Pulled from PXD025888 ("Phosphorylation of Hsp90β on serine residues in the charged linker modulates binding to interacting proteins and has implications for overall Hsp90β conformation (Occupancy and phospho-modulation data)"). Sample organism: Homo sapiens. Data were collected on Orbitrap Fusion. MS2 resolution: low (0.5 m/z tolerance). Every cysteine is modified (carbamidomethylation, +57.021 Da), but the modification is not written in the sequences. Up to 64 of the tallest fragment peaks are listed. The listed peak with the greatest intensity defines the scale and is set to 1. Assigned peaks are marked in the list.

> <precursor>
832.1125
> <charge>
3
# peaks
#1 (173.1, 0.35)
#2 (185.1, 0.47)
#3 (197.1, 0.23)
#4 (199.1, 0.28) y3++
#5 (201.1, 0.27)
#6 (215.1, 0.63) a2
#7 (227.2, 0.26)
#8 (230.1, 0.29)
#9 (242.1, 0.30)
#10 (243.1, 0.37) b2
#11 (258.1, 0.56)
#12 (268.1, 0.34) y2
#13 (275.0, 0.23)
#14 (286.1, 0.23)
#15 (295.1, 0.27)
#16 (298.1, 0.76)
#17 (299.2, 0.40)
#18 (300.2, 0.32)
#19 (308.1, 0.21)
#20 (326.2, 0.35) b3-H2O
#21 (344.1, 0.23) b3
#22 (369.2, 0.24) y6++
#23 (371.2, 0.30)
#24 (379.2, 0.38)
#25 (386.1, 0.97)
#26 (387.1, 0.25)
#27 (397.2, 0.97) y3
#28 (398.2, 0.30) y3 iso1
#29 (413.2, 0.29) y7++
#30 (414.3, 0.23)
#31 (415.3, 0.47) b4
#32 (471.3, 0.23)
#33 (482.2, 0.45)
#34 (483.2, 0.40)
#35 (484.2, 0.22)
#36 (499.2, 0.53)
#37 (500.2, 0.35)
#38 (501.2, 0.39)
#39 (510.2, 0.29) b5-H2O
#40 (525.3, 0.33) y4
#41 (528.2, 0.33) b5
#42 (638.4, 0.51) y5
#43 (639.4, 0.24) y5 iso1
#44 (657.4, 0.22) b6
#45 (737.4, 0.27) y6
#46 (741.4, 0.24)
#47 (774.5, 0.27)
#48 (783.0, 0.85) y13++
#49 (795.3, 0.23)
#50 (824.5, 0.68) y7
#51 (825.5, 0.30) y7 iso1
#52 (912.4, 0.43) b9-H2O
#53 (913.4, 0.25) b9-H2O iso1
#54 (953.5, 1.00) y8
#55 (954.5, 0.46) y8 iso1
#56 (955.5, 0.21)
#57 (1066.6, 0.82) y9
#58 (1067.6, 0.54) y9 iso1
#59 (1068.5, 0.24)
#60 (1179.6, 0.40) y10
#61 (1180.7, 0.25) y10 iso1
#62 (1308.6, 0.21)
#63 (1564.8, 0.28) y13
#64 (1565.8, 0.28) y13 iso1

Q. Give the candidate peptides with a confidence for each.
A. EITAIESSVPCQLLESVLQELK(+8)
Conf.: 0.99
Other candidates: none

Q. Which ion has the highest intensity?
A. Identity of m/z 953.5: y8 - the last 8 residues (ESVLQELK), charge 1+.

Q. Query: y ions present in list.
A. y2, y3, y4, y5, y6, y7, y8, y9, y10 and y13.

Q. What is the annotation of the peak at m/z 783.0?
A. m/z 783.0 represents y13++, namely the last 13 residues (PCQLLESVLQELK), charge 2+.

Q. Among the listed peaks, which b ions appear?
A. b2, b3, b4, b5 and b6.